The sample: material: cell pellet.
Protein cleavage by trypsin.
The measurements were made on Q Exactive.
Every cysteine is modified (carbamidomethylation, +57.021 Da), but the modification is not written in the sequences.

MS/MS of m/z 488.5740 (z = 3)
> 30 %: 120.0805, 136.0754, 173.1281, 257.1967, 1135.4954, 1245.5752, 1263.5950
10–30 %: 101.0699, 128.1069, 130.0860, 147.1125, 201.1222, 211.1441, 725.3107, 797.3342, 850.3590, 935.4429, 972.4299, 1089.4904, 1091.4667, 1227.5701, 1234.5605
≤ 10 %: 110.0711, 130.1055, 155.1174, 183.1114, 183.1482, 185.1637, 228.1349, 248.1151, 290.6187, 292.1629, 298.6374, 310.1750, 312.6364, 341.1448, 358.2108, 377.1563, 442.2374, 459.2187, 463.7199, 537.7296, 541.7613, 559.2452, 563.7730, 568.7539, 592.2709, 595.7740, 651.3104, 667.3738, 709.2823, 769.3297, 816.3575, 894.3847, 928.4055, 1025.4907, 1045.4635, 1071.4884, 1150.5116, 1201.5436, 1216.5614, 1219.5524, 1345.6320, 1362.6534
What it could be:
1. TVLNTTEPLFYK plus a calcium ion in place of two protons (+37.947 Da), site not determined 90%
Protein match: Cadherin domain-containing protein (HMPREF9195_00103, A0AA87THL0)
Residues: 118-129
Observed mass: 1462.700 Da
Peak assignments: y1 = 147.1125 | y2 = 310.1750 | y5 = 667.3738 | y9 = 1150.5116 | y10 = 1263.5950 | y11 = 1362.6534 | b2 = 201.1222 | b7 = 797.3342 | b8 = 894.3847 | y1-NH3 = 130.0860 | y2-H2O = 292.1629 | y6-H2O = 816.3575 | y10-H2O = 1245.5752 | y11-NH3 = 1345.6320 | b2-H2O = 183.1114 | a2 = 173.1281 | internal-PL-CO = 183.1482 | internal-PL = 211.1441 | internal-LN = 228.1349 | internal-PLF = 358.2108 | F immonium = 120.0805 | Y immonium = 136.0754